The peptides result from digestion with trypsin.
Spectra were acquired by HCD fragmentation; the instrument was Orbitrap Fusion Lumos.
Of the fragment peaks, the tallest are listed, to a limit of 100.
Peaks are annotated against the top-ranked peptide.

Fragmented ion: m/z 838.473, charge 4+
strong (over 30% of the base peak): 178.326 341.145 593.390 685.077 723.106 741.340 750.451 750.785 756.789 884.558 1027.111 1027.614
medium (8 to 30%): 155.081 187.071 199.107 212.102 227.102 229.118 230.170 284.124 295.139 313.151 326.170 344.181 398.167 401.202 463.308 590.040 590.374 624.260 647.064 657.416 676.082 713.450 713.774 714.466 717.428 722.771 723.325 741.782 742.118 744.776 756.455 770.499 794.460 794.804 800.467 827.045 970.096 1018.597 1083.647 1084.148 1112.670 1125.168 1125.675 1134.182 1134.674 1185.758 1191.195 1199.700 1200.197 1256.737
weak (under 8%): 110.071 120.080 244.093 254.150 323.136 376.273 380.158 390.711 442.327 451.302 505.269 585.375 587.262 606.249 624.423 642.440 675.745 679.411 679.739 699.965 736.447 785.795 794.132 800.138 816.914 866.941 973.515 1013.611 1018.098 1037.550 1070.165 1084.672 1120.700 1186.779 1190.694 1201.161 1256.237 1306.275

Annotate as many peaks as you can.
344.181 y3+ | 401.202 y4+ | 587.262 y6+ | 741.340 y8+ | 1185.758 b6+ | 593.390 b6++ | 657.416 b7++ | 770.499 b9++ | 827.045 b10++ | 884.558 b11++ | 590.040 b11+++ | 970.096 b13++ | 647.064 b13+++ | 1027.111 b14++ | 685.077 b14+++ | 1083.647 b15++ | 722.771 b15+++ | 1134.182 b16++ | 756.455 b16+++ | 1199.700 b17++ | 800.138 b17+++ | 1256.237 b18++ | 229.118 y2-H2O+ | 326.170 y3-H2O+ | 723.325 y8-H2O+ | 1018.098 b14-H2O++ | 1018.597 b14-NH3++ | 1125.168 b16-H2O++ | 1125.675 b16-NH3++ | 1190.694 b17-H2O++ | 1191.195 b17-NH3++ | 212.102 int(PGG) | 244.093 int(GGE) | 254.150 int(VPG) | 284.124 int(EGP) | 341.145 int(PGGE) | 398.167 int(PGGEG) | 230.170 tag ion | 590.374 b11+++ isotope | 756.789 b16+++ isotope | 800.467 b17+++ isotope | 1027.614 b14++ isotope | 1084.148 b15++ isotope | 1134.674 b16++ isotope

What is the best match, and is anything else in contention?
[TMT6plex]-RITK[TMT6plex]LDQILLN[Deamidated]GNNITMLVPGGEGPEV
Reliability: secure

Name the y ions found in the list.
y3, y4, y6 and y8.